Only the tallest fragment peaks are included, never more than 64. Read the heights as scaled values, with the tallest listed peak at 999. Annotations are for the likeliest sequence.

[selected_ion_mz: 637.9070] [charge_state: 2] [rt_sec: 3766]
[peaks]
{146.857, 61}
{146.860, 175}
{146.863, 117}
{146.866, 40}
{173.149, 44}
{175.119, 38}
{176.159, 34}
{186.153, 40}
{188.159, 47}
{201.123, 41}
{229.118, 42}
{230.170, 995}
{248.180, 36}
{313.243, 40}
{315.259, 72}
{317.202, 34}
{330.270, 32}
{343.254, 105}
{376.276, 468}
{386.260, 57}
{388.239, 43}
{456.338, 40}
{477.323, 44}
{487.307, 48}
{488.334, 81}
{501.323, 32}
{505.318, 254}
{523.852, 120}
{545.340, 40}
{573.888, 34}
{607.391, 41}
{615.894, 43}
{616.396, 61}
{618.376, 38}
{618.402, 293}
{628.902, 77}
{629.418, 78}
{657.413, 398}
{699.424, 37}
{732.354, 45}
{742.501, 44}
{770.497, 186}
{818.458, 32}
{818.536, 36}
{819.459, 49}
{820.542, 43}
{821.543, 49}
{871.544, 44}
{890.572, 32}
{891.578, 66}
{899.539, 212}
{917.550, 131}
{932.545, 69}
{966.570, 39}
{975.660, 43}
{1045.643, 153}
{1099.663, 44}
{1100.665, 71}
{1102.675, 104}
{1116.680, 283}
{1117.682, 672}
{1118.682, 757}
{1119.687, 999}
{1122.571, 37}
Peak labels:
y1: 376.276
y2: 505.318
y3: 618.402
b1: 343.254
b2: 456.338
b4: 657.413
b5: 770.497
b6: 899.539
y2-H2O: 487.307
a1: 315.259
a4: 629.418
a5: 742.501
a6: 871.544
p-H2O^2+: 628.902
whole tag: 230.170
Best hit: [+229.1629]-LLSNIEK[+229.1629] - very likely / [+229.1629]-IISNIEK[+229.1629] - long shot
Molecular formula: C52[13C]8H105N11[15N]2O16
Calculated mass: 1273.8011 Da
Mass error: -1.3 ppm
Precursor neutral mass: 1273.799 Da
Order taken from the database: S3-N4

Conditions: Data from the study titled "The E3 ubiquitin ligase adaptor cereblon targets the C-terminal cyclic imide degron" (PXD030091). The study's record names Homo sapiens and Bos taurus. Recorded for this sample: strain: MM.1S; material: cells. Enzymatic digestion was performed using trypsin. Fragment spectra were generated by HCD and measured on Orbitrap Fusion Lumos.